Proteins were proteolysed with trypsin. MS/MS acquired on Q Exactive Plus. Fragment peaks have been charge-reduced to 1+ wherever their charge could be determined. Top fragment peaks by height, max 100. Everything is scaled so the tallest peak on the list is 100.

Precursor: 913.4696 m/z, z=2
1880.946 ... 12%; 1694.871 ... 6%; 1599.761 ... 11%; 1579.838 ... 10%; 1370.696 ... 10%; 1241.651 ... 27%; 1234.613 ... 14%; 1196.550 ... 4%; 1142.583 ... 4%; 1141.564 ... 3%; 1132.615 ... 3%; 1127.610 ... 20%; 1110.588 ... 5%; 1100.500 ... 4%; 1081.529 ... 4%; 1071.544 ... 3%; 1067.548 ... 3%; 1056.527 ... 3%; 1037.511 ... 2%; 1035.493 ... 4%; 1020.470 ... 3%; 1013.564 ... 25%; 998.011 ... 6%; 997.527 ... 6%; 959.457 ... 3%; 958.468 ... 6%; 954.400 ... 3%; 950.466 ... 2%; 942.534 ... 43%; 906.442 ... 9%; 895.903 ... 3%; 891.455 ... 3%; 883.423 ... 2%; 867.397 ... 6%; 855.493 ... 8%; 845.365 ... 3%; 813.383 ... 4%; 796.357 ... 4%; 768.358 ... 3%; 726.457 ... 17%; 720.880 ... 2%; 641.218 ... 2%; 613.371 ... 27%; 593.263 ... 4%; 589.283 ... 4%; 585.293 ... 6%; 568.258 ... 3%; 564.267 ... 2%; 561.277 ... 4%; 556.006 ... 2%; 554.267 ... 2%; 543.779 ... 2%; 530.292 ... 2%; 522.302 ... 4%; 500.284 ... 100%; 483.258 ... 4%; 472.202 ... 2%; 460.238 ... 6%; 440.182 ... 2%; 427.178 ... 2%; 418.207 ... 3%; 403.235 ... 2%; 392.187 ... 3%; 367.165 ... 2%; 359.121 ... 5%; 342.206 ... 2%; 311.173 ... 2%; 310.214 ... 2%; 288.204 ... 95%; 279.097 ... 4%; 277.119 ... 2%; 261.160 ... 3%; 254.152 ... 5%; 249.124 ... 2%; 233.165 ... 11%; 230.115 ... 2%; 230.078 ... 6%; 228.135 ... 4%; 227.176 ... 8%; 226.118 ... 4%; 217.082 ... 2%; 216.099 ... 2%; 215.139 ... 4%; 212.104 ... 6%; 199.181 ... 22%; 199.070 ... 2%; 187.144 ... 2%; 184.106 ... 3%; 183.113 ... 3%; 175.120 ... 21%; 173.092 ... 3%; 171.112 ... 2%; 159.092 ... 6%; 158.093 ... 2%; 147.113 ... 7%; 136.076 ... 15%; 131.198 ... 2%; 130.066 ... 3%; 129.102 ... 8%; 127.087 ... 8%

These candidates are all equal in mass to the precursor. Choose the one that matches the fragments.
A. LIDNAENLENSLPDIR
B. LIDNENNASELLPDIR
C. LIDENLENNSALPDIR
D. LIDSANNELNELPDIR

B: LIDNENNASELLPDIR. Matching b and y ions: 11 for A, 18 for B, 10 for C and 8 for D.

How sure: 99%
Peak identities: y1 175.12, y2 288.20, y3 403.24, y4 500.28, y5 613.37, y6 726.46, y7 855.49, y8 942.53, y9 1013.56, y10 1127.61, y11 1241.65, y12 1370.70, y14 1599.76, b2 227.18, b3 342.21, b5 585.29, b7 813.38, b10 1100.50, y1-NH3 158.09, y4-NH3 483.26, y10-NH3 1110.59, y15-H2O 1694.87, b5-NH3 568.26, b7-NH3 796.36, b8-NH3 867.40, b9-NH3 954.40, b11-NH3 1196.55, a2 199.18, int. SE-H2O 199.07, int. SE 217.08, int. DN 230.08, int. DNE 359.12, int. IDNE 472.20